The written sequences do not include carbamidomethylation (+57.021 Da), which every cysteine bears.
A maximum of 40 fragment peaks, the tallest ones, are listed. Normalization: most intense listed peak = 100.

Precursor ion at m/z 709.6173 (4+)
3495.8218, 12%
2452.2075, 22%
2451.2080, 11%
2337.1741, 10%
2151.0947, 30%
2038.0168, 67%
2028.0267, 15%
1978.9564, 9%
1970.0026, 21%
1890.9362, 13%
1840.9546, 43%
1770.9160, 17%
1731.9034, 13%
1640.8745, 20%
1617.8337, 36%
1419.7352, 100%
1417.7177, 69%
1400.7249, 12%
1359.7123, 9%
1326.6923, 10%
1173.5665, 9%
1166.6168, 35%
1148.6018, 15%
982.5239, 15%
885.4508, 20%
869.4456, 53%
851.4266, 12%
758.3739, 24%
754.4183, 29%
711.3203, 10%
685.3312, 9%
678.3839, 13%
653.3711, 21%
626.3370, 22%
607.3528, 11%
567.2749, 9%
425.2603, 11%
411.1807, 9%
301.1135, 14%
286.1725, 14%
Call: TALVDGQIFCLHGGLSPSIDTLDHIR
Match probability: 99%
Also possible: none
Mods: only the fixed ones; Formula: C124H199N35O39S; Theoretical neutral mass: 2834.4385 Da; Error: +0.6 ppm; Backbone bonds with an ion: 12 of 25; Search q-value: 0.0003
Explained peaks: 286.1725 is b(3), 301.1135 is DGQ internal, 411.1807 is CLH internal, 425.2603 is y(3), 653.3711 is y(5), 754.4183 is y(6), 851.4266 is y(7)-H2O, 869.4456 is y(7), 982.5239 is y(8), 1166.6168 is y(10), 1617.8337 is y(15), 1890.9362 is y(17), 2038.0168 is y(18), 2151.0947 is y(19), 2451.2080 is y(22), 2452.2075 is y(22) isotope

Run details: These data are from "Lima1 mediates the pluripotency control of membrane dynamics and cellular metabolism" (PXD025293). The sample originates from Mus musculus. Recorded for this sample: treatment: proximity-dependent biotinylation of Lima1 interactors; extract: anti-biotin antibody enrichment of biotinylated peptides. For digestion, trypsin was used. Spectra from timsTOF Pro. Multiply charged fragments may be listed at their singly charged m/z, since the data were charge-deconvoluted.